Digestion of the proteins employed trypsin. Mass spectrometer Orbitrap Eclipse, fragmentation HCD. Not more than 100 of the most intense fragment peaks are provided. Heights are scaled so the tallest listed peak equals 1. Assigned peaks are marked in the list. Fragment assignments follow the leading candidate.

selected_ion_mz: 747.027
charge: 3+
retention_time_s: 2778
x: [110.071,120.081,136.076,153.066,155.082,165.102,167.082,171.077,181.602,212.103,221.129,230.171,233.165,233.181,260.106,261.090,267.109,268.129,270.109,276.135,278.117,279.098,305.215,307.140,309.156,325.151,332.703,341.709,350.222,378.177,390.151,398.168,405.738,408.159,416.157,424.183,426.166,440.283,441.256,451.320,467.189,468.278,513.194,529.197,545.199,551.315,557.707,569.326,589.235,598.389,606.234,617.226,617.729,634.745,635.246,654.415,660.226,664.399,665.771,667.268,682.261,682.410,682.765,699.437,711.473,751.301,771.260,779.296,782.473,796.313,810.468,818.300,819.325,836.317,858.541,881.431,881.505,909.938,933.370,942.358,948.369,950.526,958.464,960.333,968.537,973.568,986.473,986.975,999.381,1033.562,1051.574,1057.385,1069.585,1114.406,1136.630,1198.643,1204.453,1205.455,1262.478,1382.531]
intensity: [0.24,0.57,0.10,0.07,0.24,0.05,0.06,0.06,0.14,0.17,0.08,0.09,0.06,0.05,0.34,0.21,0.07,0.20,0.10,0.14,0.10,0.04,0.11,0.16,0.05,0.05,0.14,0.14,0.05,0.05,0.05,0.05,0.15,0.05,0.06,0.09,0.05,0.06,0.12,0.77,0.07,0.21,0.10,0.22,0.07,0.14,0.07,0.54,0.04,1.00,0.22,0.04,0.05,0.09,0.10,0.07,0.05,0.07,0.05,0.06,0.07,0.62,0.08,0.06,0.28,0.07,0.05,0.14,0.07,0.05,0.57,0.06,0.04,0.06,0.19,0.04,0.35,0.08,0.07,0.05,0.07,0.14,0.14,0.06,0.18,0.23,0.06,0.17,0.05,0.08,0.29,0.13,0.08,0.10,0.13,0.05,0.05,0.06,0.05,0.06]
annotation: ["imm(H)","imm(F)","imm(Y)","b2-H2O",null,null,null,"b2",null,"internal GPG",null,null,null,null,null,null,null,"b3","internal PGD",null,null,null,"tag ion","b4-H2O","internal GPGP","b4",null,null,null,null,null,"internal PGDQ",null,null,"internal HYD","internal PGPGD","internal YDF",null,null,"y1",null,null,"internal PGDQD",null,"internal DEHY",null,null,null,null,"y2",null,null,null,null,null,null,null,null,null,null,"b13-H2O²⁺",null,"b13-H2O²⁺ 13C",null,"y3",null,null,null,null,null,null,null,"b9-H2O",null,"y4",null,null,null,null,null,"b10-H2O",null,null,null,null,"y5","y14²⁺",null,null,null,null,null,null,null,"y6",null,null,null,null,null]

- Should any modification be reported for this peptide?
  Yep: acetylation on the N-terminus and a TMTpro tag on K17.

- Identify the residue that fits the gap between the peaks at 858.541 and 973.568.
  Subtraction gives 115.027, which matches the residue mass of aspartate (D) (115.027).

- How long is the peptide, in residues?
  A total of 17 residues.

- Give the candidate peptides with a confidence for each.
  * [Acetyl]-AGPGPGDQDEHYDFLFK[TMTpro], probability 0.99

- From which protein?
  Ras-related protein Rab-43 (Rab43, Q8CG50), residues 2 to 18.

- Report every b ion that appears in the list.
  b2, b3 and b4.

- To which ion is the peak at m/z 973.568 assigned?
  The ion observed at m/z 973.568 is y5. It represents the last 5 residues (DFLFK), charge 1+.